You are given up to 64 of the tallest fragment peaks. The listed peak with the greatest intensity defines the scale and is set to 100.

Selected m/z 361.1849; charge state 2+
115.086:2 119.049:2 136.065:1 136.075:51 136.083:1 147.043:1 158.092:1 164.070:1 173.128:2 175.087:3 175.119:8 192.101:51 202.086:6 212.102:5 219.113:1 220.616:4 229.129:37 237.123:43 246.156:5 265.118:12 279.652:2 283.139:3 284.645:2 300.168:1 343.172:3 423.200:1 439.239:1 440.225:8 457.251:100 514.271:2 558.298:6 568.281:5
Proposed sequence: YTPAGGR
Est. probability: 80%
Alternatives: another sequence or form - 20%
Precursor neutral mass: 720.355 Da
Peaks accounted for: 175.119: y1, 457.251: y5, 229.129: y5 2+, 558.298: y6, 279.652: y6 2+, 265.118: b2, 158.092: y1-NH3, 343.172: y4-NH3, 440.225: y5-NH3, 220.616: y5-NH3 2+, 237.123: a2, 283.139: int PAGG, 136.075: imm(Y)

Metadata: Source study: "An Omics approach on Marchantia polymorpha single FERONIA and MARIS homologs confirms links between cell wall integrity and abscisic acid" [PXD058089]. The material is from Marchantia polymorpha. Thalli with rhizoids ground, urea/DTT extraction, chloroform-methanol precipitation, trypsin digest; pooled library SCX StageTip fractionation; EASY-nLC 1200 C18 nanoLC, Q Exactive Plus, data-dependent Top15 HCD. Recorded for this sample: run type: fraction series; material: thallus with rhizoids; pooled conditions: Tak-1, Tak-2, Mpfer-1, Mpmri-1; extract: strong cation exchange fractionation; fraction: SCX fraction 7. The protein sample was treated with trypsin for digestion. The peptide ions were fragmented by HCD; the mass spectrometer was Q Exactive Plus.